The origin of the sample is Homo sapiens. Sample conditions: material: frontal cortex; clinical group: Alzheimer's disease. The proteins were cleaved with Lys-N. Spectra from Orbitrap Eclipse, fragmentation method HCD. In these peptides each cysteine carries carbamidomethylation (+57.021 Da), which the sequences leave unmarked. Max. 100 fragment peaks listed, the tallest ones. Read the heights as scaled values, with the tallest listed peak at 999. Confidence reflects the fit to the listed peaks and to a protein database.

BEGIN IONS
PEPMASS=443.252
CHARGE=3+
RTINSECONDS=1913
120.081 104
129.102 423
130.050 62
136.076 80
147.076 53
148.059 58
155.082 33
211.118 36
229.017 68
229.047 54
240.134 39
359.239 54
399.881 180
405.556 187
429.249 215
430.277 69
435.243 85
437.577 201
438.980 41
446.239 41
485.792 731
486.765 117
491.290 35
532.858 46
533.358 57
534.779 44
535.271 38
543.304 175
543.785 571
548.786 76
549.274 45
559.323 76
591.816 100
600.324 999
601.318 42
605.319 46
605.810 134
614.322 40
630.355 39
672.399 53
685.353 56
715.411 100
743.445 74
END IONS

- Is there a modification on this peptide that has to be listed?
  No, there is none to report.

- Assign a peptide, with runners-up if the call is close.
  * KNDARALEAARI (99%)

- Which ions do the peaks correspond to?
  600.324 → y11 2+
485.792 → y9 2+
437.577 → precursor-NH3 3+
543.304 → y10 2+
591.816 → y11-NH3 2+
559.323 → y5
743.445 → y7
430.277 → y4
359.239 → y3
672.399 → y6

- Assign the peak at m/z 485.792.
  Peak at m/z 485.792, assigned y9 2+: the last 9 residues (ARALEAARI), charge 2+.

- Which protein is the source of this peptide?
  Complex III assembly factor LYRM7 (LYRM7, Q5U5X0), residues 23 to 34.

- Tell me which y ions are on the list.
  y3, y4, y5, y6, y7, y9, y10 and y11.